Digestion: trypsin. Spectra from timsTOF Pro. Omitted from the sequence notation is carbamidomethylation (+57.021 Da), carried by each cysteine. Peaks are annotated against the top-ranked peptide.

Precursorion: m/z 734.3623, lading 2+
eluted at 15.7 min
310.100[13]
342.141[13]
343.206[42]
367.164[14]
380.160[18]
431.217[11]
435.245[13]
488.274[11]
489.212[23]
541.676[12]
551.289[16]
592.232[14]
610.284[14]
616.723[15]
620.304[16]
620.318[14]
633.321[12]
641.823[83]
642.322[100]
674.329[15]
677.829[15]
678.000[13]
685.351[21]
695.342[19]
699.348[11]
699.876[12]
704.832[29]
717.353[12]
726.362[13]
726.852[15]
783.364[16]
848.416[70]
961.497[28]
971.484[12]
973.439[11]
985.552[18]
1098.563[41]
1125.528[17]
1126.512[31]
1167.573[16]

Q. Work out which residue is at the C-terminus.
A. R = arginine.

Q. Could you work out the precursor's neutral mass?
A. 1466.710 Da, calculated as (m/z − 1.00728) × 2.

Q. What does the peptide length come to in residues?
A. Its length is 13 residues.

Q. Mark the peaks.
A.
- 343.206: y3+
- 489.212: b5-H2O+
- 620.318: b6+
- 633.321: y11-NH3++
- 641.823: y11++
- 642.322: y11++ 13C
- 685.351: y6+
- 783.364: b7+
- 848.416: y7+
- 961.497: y8+
- 1098.563: y9+
- 1125.528: b10+
- 1167.573: y10-H2O+

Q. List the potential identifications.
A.
1) ANPSHIYNIDPAR: 0.99

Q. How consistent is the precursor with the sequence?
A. Computed m/z 734.3706, giving -11.3 ppm error.

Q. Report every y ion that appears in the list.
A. y3, y6, y7, y8, y9 and y11.

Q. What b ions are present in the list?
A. b6, b7 and b10.

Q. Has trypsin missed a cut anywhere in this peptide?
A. The peptide contains none.